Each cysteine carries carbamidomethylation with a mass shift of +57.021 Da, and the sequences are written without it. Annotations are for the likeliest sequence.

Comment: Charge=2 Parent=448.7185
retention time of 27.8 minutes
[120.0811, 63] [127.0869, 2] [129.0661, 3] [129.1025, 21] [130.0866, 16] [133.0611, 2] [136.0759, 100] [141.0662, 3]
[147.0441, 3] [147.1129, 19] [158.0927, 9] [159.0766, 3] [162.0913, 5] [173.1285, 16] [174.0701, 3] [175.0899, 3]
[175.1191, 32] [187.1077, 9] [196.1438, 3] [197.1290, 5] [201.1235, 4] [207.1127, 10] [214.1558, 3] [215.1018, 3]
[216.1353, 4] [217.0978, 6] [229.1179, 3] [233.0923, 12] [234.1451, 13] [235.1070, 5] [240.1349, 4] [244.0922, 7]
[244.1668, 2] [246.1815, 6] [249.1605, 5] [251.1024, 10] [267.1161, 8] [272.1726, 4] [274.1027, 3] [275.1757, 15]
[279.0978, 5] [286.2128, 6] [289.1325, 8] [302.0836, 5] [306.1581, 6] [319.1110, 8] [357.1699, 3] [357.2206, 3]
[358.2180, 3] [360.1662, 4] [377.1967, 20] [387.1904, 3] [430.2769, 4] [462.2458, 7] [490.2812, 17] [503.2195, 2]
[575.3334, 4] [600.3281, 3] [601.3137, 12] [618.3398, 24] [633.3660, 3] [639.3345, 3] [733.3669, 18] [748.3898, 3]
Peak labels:
m/z 175.1191: y1 +R
m/z 306.1581: y2 +M
m/z 377.1967: y3 +A
m/z 490.2812: y4 +L
m/z 618.3398: y5 +Q
m/z 733.3669: y6 +D
m/z 279.0978: b2 +YD
m/z 158.0927: y1-NH3
m/z 289.1325: y2-NH3
m/z 360.1662: y3-NH3
m/z 601.3137: y5-NH3
m/z 503.2195: b4-NH3
m/z 251.1024: a2
m/z 244.0922: internal DQ
m/z 136.0759: immonium Y
Best hit: YDQLAMR [very strong]
Chemical formula: C38H61N11O12S | Theoretical neutral mass: 895.4222 Da | Precursor error: +0.3 ppm | Backbone bonds with an ion: 6 of 6 | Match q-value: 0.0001 | Precursor neutral mass: 895.422 Da

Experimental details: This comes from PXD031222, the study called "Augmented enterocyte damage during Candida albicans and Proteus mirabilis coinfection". The study covers Candida albicans and Proteus mirabilis HI4320. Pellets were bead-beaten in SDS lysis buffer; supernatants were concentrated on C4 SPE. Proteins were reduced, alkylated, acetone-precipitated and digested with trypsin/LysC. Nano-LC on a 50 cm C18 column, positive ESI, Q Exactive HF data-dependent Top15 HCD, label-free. Recorded for this sample: strain: HI4320; medium: KBM cell culture medium; treatment: none (unconditioned medium); time: 5 h. Digestion enzyme: trypsin. Mass spectrometer: Q Exactive HF.